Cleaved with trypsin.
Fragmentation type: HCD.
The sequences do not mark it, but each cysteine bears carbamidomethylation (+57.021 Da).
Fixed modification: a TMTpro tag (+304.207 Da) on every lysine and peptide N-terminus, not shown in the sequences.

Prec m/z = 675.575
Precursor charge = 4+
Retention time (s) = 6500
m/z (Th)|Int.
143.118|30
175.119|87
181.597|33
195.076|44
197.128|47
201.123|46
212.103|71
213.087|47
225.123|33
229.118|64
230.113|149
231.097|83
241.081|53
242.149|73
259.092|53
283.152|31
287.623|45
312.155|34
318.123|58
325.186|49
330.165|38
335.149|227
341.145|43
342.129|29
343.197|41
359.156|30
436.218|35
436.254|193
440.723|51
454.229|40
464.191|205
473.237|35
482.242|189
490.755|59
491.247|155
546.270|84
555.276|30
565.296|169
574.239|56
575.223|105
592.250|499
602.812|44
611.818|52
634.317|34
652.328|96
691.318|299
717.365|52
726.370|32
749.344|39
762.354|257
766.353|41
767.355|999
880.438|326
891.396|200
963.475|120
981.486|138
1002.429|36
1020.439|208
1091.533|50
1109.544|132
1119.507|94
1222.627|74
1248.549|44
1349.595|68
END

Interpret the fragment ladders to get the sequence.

Neutral mass 2698.271 Da (precursor m/z 675.575, 4+).

y ions, from the C-terminus, starting at water plus a proton (19.018):
y1 175.119: +156.101 = R
y2 335.149: +160.030 = C(+57.02)
y3 464.191: +129.042 = E
y4 592.250: +128.059 = Q
y5 691.318: +99.068 = V
y6 762.354: +71.036 = A
y7 891.396: +129.042 = E
y8 1020.439: +129.043 = E
y9 1119.507: +99.068 = V
y10 1248.549: +129.042 = E
y11 1349.595: +101.046 = T
MH+ exceeds the last y ion by 1349.68, corresponding to a gap, not read here

For the b series, read from the N-terminus and start from a proton (1.007):
b1 436.254: +435.247 = M with the terminal +304.21
b2 565.296: +129.042 = E
b3 652.328: +87.032 = S
b4 767.355: +115.027 = D
b5 880.438: +113.083 = L/I
b6 981.486: +101.048 = T
b7 1109.544: +128.058 = Q
b8 1222.627: +113.083 = L/I

Across the two ladders, b 1222.627 to the complement of y 1349.595: 128.06 = Q

Matched to MESDLTQLQTEVEEAVQECR, 2698.275 Da calc. The masses do not tell L from I, so that choice is not read from the ladders.

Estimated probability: 99%
Peak labels: 175.119: y1 | 201.123: internal DL-CO | 212.103: internal TQ-H2O | 213.087: internal TE-H2O | 229.118: internal DL | 230.113: internal TQ | 231.097: internal TE | 241.081: internal EE-H2O | 242.149: internal QL | 259.092: internal EE | 287.623: y4-H2O++ | 312.155: internal DLT-H2O | 318.123: y2-NH3 | 325.186: internal LTQ-H2O | 330.165: internal DLT | 335.149: y2 | 341.145: internal QTE-H2O | 343.197: internal LTQ | 359.156: internal QTE | 436.254: b1 | 464.191: y3 | 565.296: b2 | 574.239: y4-H2O | 575.223: y4-NH3 | 592.250: y4 | 634.317: b3-H2O | 652.328: b3 | 691.318: y5 | 749.344: b4-H2O | 762.354: y6 | 767.355: b4 | 880.438: b5 | 891.396: y7 | 963.475: b6-H2O | 981.486: b6 | 1002.429: y8-H2O | 1020.439: y8 | 1091.533: b7-H2O | 1109.544: b7 | 1119.507: y9 | 1222.627: b8 | 1248.549: y10 | 1349.595: y11